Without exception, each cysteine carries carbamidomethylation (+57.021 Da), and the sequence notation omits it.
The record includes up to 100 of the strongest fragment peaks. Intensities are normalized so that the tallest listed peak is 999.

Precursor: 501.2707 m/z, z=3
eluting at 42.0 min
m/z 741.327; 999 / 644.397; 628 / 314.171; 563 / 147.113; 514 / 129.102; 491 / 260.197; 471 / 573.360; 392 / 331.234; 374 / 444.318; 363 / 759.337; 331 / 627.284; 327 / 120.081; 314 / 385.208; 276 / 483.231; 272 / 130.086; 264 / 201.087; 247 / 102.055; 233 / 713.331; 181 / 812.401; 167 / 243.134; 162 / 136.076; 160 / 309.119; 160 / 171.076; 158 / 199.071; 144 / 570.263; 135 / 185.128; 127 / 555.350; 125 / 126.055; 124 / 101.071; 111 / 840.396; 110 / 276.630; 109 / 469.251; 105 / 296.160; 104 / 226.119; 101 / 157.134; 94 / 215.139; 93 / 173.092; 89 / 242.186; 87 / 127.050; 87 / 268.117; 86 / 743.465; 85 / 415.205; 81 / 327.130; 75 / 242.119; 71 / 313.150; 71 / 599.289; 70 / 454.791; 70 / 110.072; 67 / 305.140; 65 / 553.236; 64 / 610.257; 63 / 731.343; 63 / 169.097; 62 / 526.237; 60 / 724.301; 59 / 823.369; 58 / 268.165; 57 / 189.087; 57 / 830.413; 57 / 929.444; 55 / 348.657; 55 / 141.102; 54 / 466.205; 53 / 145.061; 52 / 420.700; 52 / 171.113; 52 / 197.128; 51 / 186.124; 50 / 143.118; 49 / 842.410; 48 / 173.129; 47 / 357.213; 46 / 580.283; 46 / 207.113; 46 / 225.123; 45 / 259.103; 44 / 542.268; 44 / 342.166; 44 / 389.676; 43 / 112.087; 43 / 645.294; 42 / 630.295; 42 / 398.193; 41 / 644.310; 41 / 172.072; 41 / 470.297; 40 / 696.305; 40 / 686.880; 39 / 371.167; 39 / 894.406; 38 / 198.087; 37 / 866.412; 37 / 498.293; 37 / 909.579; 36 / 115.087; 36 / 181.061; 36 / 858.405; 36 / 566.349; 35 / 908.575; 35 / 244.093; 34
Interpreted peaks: {"147.113": "y1", "260.197": "y2", "331.234": "y3", "444.318": "y4", "573.360": "y5", "644.397": "y6", "743.465": "y7", "686.880": "y13^2", "645.294": "b6", "759.337": "b7", "858.405": "b8", "929.444": "b9", "129.102": "y1-H2O", "130.086": "y1-NH3", "242.186": "y2-H2O", "555.350": "y5-H2O", "199.071": "b2-H2O", "327.130": "b3-H2O", "483.231": "b4-H2O", "242.119": "b4-H2O^2", "570.263": "b5-H2O", "627.284": "b6-H2O", "741.327": "b7-H2O", "371.167": "b7-H2O^2", "840.396": "b8-H2O", "420.700": "b8-H2O^2", "102.055": "a1", "189.087": "a2", "731.343": "a7", "830.413": "a8", "127.050": "internal SG-H2O", "143.118": "internal VA-CO", "145.061": "internal SG", "157.134": "internal LA-CO", "171.113": "internal VA", "172.072": "internal GN", "173.092": "internal AE-CO", "185.128": "internal LA", "201.087": "internal AE", "215.139": "internal EL-CO", "225.123": "internal EL-H2O", "243.134": "internal EL", "259.103": "internal SGN", "296.160": "internal AEL-H2O", "314.171": "internal AEL", "385.208": "internal AELA", "415.205": "internal RSGN", "101.071": "immonium Q", "112.087": "immonium R-NH3"}
First choice: ESQRSGNVAELALK [99%]
Modified residues: none; Intensity explained: 72%; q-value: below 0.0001; Protein: Nuclear autoantigenic sperm protein (Nasp, Q99MD9); Location: 644-657; Protein's organism: Mus musculus

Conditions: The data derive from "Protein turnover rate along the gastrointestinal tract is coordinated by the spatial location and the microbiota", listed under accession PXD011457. Sample organism: Mus musculus. Sample details: fraction: SAX fraction pH 11. For digestion, trypsin was used. Ion dissociation was performed by HCD.